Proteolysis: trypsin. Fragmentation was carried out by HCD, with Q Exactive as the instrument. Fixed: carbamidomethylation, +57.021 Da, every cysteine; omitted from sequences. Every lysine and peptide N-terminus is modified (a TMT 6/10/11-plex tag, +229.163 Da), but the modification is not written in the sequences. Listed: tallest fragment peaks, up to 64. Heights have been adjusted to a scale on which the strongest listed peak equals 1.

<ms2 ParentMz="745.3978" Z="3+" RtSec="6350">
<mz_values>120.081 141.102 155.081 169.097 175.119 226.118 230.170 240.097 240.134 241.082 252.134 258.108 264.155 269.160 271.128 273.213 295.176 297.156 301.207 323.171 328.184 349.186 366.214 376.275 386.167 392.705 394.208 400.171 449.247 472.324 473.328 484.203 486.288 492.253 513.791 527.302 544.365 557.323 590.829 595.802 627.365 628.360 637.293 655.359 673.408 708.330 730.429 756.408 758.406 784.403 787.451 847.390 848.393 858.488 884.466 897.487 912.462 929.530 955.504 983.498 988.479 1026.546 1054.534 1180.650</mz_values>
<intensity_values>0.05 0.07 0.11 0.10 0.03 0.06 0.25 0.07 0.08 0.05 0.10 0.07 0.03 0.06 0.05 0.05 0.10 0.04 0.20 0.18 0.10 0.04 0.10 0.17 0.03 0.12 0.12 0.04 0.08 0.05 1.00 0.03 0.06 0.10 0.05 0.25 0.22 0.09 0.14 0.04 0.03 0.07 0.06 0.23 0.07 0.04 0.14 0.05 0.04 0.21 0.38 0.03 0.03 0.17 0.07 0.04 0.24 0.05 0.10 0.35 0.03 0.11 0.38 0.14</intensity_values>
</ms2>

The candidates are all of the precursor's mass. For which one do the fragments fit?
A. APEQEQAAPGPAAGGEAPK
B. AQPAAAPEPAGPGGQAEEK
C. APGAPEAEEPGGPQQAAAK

APEQEQAAPGPAAGGEAPK, candidate A.

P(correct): 0.99
Peak identities: y1 = 376.275; y2 = 473.328; y3 = 544.365; y4 = 673.408; y5 = 730.429; y6 = 787.451; y7 = 858.488; y8 = 929.530; y9(2+) = 513.791; y11 = 1180.650; y11(2+) = 590.829; b1 = 301.207; b3 = 527.302; b4 = 655.359; b5 = 784.403; b6 = 912.462; b7 = 983.498; b8 = 1054.534; a1 = 273.213; a4 = 627.365; a5 = 756.408; a6 = 884.466; a7 = 955.504; a8 = 1026.546; internal-AP-CO = 141.102; internal-PG = 155.081; internal-AP = 169.097; internal-APG = 226.118; internal-EQ-H2O = 240.097; internal-AAP = 240.134; internal-PGP = 252.134; internal-EQ = 258.108; internal-AAPG = 297.156; internal-APGP = 323.171; internal-QEQ = 386.167; internal-PGPAA = 394.208; internal-PEQE = 484.203; intact tag = 230.170